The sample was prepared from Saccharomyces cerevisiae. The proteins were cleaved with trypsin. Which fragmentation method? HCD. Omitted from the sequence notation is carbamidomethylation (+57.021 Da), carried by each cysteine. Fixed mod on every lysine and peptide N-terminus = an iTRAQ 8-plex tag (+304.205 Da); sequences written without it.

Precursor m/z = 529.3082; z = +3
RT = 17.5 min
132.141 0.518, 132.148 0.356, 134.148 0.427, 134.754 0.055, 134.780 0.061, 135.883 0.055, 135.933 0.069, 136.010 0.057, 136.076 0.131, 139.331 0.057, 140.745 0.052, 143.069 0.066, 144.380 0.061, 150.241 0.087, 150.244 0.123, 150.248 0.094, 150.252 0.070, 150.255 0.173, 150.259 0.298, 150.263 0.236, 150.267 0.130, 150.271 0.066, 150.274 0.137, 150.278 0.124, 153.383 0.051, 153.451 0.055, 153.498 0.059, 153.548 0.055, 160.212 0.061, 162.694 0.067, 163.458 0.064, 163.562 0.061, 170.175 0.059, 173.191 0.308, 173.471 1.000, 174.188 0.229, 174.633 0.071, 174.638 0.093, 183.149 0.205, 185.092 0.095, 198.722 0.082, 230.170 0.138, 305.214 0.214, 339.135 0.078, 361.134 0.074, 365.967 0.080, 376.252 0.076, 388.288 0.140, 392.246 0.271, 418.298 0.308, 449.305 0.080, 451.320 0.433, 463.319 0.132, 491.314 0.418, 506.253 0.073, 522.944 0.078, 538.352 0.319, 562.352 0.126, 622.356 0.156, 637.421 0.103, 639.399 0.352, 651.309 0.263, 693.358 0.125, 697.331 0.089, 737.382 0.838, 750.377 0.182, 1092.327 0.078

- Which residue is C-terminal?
  Lysine, i.e. K.

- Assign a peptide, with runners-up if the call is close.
  SVMDPITSK (firm)

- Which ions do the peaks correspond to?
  {"b4": 737.38, "y1": 451.32, "b2": 491.31, "y3": 639.40, "y2": 538.35, "b1": 392.25, "intact tag": 305.21, "b3": 622.36, "a2": 463.32}

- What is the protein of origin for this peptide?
  Exosome complex exonuclease DIS3 (DIS3, Q08162), residues 985 to 993.

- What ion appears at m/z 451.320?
  Peak at m/z 451.320, assigned y1: the last residue (K), charge 1+.